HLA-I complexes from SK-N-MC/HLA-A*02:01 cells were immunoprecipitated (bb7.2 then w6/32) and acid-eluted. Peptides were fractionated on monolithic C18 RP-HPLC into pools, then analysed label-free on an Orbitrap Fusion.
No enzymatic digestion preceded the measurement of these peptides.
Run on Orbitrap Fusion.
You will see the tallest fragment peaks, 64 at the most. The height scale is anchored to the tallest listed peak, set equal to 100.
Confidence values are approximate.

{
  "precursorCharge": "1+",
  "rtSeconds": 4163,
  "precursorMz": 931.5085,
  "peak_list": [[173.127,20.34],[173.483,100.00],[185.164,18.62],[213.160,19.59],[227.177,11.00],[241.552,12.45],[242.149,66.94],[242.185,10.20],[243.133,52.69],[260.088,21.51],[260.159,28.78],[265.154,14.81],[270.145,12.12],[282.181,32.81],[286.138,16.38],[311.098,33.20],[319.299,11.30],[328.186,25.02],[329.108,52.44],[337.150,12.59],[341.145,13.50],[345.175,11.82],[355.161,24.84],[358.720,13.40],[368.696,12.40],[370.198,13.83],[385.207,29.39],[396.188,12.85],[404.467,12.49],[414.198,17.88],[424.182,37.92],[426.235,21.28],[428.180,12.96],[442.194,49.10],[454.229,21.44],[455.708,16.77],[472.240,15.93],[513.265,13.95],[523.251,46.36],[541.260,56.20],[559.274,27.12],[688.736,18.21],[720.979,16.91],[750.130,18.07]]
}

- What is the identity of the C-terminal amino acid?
  Leucine or isoleucine [L/I].

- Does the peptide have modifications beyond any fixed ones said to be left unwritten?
  The answer is no.

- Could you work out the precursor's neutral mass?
  Result 930.501 Da; calc: (m/z − 1.00728) × 1.

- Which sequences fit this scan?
  1. VLDGSSIQI: 99%

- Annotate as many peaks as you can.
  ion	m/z
y2-H2O	242.149
b6-H2O	541.260
b4	385.207
y2	260.159
b6	559.274
b3	328.186
int. DGS	260.088
b5-H2O	454.229
b2	213.160
a2	185.164
int. LDG	286.138
b5	472.240
int. GSSI	345.175

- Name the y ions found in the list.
  y2.

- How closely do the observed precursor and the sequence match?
  Error in ppm: -1.1 (calculated m/z 931.5095).

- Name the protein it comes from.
  Bone morphogenetic protein receptor type-2 (BMPR2, Q13873), residues 948 to 956.